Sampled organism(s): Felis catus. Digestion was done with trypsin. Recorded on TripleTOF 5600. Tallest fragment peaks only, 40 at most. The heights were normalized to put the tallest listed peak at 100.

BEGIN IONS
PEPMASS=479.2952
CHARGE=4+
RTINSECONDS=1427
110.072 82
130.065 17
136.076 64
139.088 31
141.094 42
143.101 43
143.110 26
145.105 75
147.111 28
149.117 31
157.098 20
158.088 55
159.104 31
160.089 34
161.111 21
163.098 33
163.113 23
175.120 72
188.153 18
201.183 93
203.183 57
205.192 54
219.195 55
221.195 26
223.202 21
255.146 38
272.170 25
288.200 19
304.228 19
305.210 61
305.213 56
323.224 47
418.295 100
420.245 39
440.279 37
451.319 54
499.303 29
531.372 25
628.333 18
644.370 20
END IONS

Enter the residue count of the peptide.
12 residues in total.

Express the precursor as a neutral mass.
1913.152 Da, which is the difference m/z − 1.00728 multiplied by 4.

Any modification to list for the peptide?
Modified: yes (an iTRAQ 8-plex tag on the N-terminus and an iTRAQ 8-plex tag on K6).

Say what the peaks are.
418.295: b1; 175.120: y1; 305.210: tag ion; 255.146: y2-17; 499.303: y5; 272.170: y2; 531.372: b2; 628.333: y6

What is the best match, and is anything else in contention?
* [+304.2054]-ILPPEK[+304.2054]EGGLPR 99%

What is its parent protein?
Calcium-transporting ATPase (ATP2B4, A0ABI7YRU4), residues 518 to 529 (shared; other genes: 1).

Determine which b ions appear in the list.
b1 and b2.

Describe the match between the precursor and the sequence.
The calculated m/z equals 479.2963; accordingly, the error equals -2.2 ppm.

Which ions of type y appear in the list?
y1, y2, y5 and y6.